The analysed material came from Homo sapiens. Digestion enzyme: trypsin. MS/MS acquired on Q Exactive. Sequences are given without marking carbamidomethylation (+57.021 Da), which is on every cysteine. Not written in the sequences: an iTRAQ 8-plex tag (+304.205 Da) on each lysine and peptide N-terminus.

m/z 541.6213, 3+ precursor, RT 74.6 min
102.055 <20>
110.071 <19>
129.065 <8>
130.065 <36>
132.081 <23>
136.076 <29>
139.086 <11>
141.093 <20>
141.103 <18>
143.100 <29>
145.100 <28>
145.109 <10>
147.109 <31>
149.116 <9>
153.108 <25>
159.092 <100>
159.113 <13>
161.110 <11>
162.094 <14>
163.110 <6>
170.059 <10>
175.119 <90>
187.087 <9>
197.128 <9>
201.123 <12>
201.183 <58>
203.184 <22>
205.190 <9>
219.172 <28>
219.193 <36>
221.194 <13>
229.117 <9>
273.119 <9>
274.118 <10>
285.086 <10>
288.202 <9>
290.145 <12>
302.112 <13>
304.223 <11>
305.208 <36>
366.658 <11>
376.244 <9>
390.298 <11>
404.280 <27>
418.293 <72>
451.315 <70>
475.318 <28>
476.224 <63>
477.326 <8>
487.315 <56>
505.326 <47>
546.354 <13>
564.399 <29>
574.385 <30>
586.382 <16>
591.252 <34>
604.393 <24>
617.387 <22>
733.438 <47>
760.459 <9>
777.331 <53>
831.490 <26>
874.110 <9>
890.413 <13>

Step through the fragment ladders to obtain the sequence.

With m/z 541.6213 and charge 3+, the precursor has a neutral mass of 1621.842 Da.

y series, read from the C-terminus, starting from water plus a proton (19.018):
y1 175.119: +156.101 = R
y2 290.145: +115.026 = D
y3 476.224: +186.079 = W
y4 591.252: +115.028 = D
y5 777.331: +186.079 = W
y6 890.413: +113.082 = L/I
From the final y ion to the full peptide (MH+): 732.44 = an open gap

From the N-terminus, the b series, with one proton (1.007) as its origin:
b1 418.293: +417.286 = L/I with the terminal +304.21
b2 505.326: +87.033 = S
b3 604.393: +99.067 = V
b4 733.438: +129.045 = E

This spectrum was matched to LSVEIWDWDR, which has a computed mass of 1621.841 Da. Note that the steps do not separate L from I.

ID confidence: 99%
Peak assignments:
m/z 102.055: immonium E
m/z 159.092: immonium W
m/z 175.119: y1+
m/z 201.123: int(VE-CO)
m/z 229.117: int(VE)
m/z 273.119: y2-NH3+
m/z 274.118: int(WD-CO)
m/z 290.145: y2+
m/z 302.112: int(WD)
m/z 390.298: a1+
m/z 418.293: b1+
m/z 476.224: y3+
m/z 477.326: a2+
m/z 487.315: b2-H2O+
m/z 505.326: b2+
m/z 586.382: b3-H2O+
m/z 591.252: y4+
m/z 604.393: b3+
m/z 733.438: b4+
m/z 777.331: y5+
m/z 890.413: y6+